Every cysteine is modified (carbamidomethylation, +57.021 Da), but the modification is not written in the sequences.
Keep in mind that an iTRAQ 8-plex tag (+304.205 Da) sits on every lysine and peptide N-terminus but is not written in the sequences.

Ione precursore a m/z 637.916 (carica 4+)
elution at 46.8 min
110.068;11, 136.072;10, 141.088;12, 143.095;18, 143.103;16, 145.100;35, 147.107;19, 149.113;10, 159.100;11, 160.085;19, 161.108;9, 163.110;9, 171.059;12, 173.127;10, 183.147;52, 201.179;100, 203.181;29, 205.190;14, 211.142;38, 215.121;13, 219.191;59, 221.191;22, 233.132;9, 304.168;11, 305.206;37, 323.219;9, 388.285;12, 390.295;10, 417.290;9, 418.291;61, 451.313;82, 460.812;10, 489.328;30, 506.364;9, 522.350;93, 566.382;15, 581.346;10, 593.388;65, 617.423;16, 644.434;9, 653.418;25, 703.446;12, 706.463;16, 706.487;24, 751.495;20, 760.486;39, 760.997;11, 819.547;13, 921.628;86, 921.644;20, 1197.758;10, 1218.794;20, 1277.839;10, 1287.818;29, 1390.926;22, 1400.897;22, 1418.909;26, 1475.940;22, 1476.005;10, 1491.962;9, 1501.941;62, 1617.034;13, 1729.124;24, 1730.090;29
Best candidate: LAKPLSSLTPLILAAK (confidence 50%) / LAKPLSSLTPLIIAAK (confidence 50%)
Annotation, taking the likeliest candidate: 451.313 = y1, 522.350 = y2, 593.388 = y3, 706.487 = y4, 819.547 = y5, 418.291 = b1, 489.328 = b2, 921.628 = b3, 566.382 = b5^2+, 1218.794 = b6, 653.418 = b7^2+, 1418.909 = b8, 760.486 = b9^2+, 1617.034 = b10, 1730.090 = b11, 1287.818 = b7-H2O, 1400.897 = b8-H2O, 1501.941 = b9-H2O, 751.495 = b9-H2O^2+, 390.295 = a1, 183.147 = PL-CO internal, 211.142 = PL internal

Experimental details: Sample source (organism): Mus musculus. Sample conditions: material: cultured fibroblast cells; time: 24 h treatment; medium: DMEM with 10% fetal bovine serum; mixed in run: normal NIH-3T3 and Ras-transformed NIH-3T3 cells treated with vehicle (DMSO), geldanamycin, PU-H71 or pochoxime A. Digestion was done with trypsin. Data were collected on TripleTOF 5600.